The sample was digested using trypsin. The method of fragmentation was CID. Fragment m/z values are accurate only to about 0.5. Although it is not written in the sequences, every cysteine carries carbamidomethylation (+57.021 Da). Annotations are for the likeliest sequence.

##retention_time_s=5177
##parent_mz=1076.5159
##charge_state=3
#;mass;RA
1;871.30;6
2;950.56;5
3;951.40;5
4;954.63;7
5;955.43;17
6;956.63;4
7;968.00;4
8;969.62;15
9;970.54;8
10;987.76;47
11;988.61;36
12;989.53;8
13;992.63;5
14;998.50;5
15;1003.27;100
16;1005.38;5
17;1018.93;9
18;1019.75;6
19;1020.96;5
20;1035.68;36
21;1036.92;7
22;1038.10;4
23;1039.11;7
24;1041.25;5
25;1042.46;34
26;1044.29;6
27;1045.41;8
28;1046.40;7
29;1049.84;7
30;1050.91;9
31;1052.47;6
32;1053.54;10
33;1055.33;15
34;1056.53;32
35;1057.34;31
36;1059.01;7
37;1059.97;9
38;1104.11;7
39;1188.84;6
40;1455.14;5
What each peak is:
871.30: y8
955.43: y19^2
1104.11: y22^2 +GLK
1455.14: b28^2
1018.93: y20^2 or y30^3
Best hit: [Acetyl]-MFGGLSSWLGLKPPEGAAAEGEEPPSRDGDK (60%)